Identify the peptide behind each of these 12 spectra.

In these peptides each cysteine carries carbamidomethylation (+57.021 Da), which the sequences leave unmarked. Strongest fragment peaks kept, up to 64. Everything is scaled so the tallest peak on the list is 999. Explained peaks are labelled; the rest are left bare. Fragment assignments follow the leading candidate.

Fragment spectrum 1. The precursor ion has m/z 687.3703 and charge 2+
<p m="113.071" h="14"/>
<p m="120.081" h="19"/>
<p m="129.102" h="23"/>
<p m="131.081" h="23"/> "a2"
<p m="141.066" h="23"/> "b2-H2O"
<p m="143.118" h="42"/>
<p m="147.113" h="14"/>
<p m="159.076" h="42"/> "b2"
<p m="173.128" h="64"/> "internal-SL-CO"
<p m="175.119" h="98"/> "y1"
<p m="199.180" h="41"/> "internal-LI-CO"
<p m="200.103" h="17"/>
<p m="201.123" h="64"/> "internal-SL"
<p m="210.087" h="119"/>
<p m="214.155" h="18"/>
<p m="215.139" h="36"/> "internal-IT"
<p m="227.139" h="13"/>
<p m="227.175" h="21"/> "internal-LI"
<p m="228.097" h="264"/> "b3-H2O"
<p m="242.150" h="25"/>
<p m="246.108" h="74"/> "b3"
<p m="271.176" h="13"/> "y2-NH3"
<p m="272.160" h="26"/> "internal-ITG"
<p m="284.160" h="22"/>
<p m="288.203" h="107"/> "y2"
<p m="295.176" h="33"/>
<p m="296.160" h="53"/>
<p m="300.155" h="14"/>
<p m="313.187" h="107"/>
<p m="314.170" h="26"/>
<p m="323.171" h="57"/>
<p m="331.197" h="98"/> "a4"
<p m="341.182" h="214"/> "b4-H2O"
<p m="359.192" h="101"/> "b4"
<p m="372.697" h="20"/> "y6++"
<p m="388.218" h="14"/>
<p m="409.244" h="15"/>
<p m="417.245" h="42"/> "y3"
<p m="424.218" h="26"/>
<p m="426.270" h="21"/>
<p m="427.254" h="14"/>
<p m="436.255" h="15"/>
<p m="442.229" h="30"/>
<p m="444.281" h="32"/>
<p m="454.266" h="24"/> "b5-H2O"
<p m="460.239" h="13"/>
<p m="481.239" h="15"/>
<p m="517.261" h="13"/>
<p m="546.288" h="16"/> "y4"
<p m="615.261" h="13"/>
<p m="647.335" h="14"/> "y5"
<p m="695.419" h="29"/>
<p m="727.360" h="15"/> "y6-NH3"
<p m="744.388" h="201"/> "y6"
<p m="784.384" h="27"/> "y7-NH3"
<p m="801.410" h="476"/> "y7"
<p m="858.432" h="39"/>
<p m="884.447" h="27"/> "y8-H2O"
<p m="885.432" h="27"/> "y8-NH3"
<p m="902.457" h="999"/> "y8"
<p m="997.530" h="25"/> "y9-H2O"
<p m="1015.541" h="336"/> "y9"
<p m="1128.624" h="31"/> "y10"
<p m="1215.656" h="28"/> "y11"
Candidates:
  GTSLITGPTEEIR, 99%
Precursor mass error: +4.5 ppm | Intensity explained: 80%

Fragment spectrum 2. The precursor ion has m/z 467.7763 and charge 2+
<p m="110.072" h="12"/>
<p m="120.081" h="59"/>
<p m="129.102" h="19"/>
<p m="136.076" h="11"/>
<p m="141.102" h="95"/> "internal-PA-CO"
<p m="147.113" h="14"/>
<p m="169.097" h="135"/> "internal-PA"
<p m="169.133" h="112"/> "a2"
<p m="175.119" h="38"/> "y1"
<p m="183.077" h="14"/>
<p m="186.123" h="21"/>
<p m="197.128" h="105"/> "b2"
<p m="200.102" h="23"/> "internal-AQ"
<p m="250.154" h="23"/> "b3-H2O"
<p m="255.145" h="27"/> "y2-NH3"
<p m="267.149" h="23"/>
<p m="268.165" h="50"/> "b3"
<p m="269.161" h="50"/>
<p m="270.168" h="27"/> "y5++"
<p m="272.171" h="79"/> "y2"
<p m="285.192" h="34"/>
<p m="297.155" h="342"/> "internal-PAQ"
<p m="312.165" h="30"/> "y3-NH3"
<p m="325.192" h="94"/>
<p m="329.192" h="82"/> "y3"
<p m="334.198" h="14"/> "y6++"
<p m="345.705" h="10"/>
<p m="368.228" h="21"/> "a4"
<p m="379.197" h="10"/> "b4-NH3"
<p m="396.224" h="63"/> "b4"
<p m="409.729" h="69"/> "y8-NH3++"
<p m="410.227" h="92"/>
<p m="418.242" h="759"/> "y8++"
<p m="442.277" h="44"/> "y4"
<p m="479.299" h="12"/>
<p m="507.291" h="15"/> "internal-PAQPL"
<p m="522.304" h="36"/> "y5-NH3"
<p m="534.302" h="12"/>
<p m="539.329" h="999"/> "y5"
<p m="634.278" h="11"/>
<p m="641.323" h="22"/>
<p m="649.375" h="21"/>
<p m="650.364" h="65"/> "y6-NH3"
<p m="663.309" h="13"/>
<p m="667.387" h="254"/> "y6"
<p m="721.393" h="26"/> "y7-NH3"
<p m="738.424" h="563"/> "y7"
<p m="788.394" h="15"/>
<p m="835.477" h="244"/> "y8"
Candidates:
  VPAQPLGPR, 99%
Precursor mass error: -1.7 ppm | Intensity explained: 89%

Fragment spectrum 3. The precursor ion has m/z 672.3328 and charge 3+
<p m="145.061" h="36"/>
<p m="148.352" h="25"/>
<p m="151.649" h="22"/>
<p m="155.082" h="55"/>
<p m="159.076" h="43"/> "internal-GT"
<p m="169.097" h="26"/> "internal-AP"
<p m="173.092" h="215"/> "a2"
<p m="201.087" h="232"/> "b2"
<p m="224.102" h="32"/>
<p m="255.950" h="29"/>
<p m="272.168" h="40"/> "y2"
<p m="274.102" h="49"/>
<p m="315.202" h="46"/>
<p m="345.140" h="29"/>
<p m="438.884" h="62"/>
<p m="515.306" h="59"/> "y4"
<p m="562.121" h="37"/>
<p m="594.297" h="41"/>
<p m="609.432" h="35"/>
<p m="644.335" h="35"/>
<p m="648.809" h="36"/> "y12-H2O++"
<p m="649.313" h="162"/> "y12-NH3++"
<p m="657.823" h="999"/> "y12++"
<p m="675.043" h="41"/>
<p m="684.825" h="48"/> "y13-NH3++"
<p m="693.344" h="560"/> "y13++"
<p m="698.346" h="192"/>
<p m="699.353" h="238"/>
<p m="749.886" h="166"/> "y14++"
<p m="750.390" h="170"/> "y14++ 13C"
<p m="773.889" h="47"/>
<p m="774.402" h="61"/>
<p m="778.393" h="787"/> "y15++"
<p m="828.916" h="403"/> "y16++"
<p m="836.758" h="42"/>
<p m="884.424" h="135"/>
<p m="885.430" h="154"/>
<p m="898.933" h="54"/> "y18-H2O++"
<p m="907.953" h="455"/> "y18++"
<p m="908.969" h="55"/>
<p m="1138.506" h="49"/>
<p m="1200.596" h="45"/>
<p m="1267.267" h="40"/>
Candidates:
  AEGTTGLAPAGQTSEESRPR, 90%
Precursor mass error: +2.5 ppm | Intensity explained: 73%

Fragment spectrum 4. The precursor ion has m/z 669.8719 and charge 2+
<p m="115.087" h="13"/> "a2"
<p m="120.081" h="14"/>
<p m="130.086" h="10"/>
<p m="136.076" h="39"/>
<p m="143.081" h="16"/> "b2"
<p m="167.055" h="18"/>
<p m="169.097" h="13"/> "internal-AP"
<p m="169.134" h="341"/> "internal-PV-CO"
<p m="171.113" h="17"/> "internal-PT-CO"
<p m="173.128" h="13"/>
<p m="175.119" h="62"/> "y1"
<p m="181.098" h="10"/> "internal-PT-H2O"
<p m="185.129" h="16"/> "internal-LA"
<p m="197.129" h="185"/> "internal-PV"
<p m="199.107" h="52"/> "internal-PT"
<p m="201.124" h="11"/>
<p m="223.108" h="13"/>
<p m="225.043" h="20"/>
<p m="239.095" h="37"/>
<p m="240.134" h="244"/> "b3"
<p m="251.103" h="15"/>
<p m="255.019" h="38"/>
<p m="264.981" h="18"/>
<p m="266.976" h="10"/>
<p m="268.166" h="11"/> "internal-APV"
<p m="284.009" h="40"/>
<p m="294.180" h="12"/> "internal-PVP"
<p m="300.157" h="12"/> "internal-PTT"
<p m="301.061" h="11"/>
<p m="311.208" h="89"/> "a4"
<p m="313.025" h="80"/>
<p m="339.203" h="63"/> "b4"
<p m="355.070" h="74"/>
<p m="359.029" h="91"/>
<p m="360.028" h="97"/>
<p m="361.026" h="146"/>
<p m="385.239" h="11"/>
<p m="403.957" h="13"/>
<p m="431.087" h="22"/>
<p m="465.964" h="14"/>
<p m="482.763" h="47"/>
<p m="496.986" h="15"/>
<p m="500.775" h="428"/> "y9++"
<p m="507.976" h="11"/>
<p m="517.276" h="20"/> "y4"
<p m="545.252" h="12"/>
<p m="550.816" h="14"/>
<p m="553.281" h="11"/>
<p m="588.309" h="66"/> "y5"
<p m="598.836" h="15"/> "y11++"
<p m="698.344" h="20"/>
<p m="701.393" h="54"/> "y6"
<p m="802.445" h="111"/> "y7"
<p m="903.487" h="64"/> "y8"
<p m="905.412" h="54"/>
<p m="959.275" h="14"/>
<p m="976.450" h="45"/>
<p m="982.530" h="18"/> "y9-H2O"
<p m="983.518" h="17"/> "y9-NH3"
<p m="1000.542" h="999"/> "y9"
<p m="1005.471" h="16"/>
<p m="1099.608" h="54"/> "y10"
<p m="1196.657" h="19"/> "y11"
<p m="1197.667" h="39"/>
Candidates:
  AAPVPTTLAQVDR, 99%
Precursor mass error: -0.8 ppm | Intensity explained: 72%

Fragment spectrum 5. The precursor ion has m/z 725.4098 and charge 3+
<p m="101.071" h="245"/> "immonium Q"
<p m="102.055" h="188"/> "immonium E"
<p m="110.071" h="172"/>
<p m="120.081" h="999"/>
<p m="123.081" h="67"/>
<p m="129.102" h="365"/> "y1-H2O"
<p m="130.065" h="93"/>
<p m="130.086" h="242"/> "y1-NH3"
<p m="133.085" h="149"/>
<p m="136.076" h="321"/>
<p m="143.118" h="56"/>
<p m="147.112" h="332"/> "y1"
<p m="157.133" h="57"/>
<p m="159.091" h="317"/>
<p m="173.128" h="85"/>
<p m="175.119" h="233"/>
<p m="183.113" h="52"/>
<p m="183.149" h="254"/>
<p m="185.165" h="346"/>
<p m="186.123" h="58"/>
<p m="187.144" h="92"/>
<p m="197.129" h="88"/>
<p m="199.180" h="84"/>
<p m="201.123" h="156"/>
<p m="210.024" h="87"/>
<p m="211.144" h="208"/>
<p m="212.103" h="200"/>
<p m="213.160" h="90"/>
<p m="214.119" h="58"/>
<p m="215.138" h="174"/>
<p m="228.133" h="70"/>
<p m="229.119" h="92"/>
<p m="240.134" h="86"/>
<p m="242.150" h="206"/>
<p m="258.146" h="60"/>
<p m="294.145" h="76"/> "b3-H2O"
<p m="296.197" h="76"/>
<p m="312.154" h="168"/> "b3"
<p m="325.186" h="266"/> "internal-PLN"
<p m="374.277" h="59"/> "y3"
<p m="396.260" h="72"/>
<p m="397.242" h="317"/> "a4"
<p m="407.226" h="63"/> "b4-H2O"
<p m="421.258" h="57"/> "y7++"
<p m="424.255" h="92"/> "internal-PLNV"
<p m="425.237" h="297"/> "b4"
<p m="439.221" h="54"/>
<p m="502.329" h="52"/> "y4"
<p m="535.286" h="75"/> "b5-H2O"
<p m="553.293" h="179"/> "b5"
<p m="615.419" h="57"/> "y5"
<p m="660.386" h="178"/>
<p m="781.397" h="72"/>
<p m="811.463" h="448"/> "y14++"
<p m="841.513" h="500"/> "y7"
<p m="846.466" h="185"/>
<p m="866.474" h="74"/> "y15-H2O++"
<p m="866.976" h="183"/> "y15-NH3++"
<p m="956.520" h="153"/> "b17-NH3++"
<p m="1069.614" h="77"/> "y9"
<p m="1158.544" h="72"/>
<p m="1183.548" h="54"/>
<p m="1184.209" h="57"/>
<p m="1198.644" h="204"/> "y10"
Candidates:
  (pyro)-QSLLQPLNVEIDPEIQKVK, 99%
Precursor mass error: +3.7 ppm | Intensity explained: 45%

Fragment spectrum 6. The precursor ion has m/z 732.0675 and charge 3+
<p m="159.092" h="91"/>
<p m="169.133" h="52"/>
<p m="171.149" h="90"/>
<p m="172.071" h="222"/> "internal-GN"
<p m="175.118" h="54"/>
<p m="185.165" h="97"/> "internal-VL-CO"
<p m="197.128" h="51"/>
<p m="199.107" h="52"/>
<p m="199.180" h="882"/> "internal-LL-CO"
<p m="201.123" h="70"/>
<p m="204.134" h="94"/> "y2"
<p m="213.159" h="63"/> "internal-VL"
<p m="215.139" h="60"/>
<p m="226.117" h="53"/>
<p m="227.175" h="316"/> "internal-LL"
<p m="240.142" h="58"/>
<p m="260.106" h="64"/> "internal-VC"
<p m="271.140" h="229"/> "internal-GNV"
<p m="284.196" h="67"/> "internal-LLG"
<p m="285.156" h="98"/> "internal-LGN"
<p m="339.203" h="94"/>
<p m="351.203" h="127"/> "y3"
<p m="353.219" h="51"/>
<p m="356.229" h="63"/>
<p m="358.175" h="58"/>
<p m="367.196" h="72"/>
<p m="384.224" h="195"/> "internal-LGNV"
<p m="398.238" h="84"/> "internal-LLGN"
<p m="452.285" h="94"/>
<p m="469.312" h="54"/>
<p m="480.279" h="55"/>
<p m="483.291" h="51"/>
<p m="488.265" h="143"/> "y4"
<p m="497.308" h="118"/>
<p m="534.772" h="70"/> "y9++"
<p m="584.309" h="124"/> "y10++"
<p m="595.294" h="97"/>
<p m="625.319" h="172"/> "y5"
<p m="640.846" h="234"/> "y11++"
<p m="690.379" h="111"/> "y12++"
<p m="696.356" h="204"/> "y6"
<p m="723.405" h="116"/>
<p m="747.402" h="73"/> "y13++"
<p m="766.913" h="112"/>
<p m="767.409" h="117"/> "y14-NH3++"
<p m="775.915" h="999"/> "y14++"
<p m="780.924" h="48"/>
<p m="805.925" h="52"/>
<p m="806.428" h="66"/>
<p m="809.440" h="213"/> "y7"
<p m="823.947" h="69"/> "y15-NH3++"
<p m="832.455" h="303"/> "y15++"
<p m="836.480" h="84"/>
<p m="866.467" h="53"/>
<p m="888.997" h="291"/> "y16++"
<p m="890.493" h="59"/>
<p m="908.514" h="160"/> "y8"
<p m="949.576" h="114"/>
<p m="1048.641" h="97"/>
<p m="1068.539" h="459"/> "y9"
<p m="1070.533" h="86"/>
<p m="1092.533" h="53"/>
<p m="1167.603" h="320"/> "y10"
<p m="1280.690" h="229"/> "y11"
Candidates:
  NFRLLGNVLVCVLAHHFGK, 99%
Precursor mass error: -8.5 ppm | Intensity explained: 74%

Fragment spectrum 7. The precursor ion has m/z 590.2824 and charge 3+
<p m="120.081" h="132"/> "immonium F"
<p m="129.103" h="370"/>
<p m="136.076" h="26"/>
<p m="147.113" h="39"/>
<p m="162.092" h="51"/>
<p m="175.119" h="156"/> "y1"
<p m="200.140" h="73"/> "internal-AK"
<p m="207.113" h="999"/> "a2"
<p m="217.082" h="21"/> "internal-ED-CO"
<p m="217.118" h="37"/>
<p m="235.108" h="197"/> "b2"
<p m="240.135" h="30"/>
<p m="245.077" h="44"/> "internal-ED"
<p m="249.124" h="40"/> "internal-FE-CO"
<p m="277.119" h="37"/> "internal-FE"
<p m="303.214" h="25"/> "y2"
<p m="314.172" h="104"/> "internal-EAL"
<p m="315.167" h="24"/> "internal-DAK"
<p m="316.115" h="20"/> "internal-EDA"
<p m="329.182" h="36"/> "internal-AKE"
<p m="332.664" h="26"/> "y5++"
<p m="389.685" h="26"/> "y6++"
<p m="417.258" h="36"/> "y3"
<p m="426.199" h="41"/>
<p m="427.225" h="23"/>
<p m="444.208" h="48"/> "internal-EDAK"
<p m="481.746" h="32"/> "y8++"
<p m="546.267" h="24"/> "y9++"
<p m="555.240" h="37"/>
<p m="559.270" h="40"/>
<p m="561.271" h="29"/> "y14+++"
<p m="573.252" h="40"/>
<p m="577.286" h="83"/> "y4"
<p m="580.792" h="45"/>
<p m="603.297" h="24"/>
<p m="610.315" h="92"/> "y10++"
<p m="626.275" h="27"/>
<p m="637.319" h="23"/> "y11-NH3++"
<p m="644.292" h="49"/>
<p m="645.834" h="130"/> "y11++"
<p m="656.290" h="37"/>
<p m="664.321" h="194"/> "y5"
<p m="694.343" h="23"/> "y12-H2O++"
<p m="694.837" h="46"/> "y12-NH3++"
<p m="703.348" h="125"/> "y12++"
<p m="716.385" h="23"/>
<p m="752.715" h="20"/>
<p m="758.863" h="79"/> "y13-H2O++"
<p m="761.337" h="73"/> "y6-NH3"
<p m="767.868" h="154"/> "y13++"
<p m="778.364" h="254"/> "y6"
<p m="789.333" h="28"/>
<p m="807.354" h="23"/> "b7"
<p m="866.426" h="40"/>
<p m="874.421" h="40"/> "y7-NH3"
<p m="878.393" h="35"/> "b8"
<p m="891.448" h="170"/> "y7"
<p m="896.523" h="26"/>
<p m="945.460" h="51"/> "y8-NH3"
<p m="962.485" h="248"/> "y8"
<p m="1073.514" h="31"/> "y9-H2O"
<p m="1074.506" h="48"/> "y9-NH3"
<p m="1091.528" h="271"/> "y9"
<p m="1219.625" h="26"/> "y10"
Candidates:
  SFEDAKEALNSCNKR, 99%
Precursor mass error: +2.5 ppm | Intensity explained: 80%

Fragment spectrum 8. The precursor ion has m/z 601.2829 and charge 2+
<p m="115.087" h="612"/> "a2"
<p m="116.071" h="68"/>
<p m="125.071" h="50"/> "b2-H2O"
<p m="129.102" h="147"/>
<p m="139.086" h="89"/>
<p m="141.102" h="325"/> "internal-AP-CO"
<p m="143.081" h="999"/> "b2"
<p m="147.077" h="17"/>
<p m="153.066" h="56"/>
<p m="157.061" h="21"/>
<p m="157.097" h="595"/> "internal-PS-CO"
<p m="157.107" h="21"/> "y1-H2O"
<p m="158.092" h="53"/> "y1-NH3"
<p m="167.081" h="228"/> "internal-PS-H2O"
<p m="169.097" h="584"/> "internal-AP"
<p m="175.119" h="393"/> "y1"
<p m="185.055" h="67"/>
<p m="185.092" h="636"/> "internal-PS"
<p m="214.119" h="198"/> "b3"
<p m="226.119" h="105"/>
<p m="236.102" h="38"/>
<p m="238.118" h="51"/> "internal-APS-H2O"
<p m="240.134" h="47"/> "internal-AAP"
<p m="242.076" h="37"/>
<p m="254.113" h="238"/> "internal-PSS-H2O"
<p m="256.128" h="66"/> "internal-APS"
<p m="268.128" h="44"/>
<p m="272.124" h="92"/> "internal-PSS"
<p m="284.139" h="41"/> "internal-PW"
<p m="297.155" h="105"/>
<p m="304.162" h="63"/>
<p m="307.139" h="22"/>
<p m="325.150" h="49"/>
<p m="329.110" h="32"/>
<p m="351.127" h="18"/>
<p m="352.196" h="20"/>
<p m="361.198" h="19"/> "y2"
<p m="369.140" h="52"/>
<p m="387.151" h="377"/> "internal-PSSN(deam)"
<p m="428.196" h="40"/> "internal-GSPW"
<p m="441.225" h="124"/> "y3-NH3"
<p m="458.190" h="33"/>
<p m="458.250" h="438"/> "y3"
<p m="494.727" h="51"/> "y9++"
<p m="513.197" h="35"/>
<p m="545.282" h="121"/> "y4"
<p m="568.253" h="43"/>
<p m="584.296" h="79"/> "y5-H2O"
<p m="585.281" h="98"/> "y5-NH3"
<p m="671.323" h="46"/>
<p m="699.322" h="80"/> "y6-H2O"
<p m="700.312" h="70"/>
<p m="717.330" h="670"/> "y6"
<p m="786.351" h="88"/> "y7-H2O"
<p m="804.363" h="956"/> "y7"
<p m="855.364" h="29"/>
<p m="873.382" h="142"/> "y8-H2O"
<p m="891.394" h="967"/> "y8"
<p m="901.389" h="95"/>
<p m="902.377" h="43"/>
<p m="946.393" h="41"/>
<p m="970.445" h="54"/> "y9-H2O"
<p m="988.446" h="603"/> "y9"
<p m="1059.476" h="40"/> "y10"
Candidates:
  AAAPSSN(deam)GSPWR, 99%
Precursor mass error: -0.9 ppm | Intensity explained: 87%

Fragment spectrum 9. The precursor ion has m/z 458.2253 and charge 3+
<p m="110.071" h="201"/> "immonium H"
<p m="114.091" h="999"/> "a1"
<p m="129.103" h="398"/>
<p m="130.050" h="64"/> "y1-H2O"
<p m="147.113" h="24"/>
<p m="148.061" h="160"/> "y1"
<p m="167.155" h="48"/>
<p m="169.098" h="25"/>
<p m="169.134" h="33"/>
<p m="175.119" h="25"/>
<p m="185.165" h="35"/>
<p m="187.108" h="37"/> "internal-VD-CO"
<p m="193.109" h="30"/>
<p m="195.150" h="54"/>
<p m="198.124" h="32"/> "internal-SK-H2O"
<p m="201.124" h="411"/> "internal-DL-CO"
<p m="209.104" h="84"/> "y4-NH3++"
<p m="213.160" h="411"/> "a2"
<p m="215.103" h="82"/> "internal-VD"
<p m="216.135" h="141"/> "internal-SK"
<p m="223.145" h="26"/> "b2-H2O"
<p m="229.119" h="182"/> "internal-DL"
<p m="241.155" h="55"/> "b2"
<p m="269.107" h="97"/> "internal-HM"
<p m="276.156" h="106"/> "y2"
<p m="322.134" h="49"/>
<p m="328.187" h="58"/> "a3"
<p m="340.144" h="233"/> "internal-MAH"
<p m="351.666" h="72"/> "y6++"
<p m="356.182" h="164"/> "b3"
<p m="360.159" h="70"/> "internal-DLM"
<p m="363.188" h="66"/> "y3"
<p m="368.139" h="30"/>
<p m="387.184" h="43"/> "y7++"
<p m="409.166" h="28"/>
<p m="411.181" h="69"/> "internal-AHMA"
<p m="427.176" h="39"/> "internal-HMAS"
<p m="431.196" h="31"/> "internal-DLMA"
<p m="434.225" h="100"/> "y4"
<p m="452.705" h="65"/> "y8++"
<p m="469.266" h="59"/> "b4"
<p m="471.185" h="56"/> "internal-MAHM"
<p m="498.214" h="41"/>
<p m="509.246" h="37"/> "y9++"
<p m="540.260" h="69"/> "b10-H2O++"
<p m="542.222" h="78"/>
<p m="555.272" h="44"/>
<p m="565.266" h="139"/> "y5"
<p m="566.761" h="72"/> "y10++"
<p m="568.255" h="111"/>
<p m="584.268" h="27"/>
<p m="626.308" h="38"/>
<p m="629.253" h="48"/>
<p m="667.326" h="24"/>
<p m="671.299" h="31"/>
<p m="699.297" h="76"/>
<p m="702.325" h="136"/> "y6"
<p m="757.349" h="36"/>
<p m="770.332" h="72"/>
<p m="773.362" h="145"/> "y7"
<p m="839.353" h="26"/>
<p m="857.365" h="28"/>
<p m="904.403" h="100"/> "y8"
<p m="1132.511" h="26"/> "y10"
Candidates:
  (ac)-VVDLMAHMASKE, 99%
Precursor mass error: +1.0 ppm | Intensity explained: 77%

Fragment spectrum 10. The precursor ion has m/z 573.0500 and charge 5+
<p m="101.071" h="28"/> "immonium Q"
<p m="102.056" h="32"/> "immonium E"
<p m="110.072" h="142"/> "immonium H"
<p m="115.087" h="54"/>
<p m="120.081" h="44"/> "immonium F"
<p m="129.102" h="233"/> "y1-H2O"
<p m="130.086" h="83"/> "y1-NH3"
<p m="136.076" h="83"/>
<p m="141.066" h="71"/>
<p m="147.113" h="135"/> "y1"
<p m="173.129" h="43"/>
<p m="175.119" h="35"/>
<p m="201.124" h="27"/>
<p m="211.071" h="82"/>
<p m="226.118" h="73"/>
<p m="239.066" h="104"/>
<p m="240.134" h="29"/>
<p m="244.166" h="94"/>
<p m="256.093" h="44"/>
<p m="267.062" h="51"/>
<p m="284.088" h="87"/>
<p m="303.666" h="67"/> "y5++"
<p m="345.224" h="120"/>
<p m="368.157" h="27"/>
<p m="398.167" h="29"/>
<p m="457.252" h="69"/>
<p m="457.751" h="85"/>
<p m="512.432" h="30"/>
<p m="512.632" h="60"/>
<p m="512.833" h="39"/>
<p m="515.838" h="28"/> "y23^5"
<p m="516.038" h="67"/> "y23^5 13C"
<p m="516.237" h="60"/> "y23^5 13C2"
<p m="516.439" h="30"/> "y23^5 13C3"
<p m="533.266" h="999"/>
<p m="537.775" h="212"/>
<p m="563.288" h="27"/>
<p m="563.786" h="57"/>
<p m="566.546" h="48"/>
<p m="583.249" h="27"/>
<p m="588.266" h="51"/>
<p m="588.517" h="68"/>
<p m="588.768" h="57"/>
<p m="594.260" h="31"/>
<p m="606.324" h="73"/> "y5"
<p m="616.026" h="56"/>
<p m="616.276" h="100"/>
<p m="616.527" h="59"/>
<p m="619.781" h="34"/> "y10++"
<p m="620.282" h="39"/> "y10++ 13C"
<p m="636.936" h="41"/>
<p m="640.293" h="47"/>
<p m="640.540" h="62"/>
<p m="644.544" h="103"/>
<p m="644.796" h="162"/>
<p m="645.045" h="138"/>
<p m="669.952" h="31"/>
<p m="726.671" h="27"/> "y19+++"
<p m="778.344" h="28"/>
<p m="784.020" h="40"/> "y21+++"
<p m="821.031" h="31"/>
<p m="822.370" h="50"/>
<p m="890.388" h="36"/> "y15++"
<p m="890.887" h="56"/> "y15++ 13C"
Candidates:
  (ac)-EDPQGDAAQKTDTSHHDQDHPTFNK, 90%
Precursor mass error: -5.2 ppm | Intensity explained: 25%

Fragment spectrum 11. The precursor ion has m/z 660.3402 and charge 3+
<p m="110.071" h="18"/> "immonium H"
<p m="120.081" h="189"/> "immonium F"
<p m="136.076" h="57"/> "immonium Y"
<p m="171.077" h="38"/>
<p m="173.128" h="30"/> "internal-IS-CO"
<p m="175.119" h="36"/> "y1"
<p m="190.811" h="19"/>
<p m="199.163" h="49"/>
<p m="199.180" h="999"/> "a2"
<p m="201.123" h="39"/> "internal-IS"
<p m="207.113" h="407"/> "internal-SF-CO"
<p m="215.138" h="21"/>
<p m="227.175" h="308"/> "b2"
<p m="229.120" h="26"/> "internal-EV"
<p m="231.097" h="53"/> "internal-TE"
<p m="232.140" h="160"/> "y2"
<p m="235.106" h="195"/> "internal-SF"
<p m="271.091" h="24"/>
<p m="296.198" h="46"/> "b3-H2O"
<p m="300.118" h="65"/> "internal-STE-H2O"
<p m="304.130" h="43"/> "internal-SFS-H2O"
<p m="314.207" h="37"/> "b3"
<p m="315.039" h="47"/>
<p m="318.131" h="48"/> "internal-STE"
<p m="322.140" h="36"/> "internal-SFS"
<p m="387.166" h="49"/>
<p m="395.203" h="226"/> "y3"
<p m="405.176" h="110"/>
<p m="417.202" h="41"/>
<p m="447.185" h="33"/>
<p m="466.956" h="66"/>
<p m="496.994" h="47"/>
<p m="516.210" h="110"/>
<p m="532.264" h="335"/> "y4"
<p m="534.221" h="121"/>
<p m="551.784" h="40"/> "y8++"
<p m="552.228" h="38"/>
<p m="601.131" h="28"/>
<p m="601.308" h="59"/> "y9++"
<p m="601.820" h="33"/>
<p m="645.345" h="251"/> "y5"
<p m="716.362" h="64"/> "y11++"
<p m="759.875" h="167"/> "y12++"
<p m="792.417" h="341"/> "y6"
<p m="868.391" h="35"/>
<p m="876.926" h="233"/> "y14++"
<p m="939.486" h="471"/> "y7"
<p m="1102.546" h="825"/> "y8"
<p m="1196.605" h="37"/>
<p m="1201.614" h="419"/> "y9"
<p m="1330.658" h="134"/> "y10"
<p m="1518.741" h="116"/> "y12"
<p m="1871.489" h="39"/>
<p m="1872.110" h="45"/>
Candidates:
  IISFSTEVYFFLHYGR, 99%
Precursor mass error: -0.1 ppm | Intensity explained: 86%

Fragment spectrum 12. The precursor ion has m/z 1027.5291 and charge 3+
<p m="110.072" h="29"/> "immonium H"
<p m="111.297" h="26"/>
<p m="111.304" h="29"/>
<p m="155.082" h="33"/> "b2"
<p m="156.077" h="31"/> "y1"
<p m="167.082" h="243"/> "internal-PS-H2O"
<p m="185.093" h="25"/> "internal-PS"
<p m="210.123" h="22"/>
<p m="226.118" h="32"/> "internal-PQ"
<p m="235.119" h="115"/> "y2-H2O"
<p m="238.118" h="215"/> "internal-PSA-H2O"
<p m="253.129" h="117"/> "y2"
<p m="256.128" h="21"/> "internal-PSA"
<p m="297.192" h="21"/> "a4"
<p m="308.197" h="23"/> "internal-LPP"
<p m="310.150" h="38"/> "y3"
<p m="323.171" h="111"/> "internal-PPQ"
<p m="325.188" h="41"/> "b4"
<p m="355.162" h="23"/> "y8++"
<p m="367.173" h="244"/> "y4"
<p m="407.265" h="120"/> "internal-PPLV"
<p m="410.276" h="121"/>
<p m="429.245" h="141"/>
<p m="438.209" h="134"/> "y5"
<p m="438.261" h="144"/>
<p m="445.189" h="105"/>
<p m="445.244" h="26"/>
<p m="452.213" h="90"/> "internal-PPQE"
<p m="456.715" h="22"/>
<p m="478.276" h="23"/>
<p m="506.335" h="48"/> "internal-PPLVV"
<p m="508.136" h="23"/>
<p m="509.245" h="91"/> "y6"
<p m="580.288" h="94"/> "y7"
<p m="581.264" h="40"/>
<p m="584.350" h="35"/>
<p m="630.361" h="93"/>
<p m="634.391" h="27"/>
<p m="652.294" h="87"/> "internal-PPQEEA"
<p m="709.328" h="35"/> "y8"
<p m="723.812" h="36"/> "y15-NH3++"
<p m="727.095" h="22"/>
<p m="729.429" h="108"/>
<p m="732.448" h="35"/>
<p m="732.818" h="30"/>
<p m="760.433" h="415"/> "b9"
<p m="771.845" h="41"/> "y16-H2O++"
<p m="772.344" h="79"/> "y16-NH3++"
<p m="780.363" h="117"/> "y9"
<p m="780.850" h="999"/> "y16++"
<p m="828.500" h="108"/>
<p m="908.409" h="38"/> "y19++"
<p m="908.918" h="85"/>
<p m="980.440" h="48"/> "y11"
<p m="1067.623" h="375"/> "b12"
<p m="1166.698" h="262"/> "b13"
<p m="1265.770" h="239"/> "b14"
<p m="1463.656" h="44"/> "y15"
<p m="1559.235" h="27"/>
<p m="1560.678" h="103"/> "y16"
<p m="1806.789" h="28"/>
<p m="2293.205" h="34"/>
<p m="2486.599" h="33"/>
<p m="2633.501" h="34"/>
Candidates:
  PGLGLPPGAPPLVVPSAPPQEEAEAEAAAGGPH, 99%
Precursor mass error: +1.3 ppm | Intensity explained: 77%

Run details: Material from Homo sapiens was analysed. Ion dissociation was performed by HCD.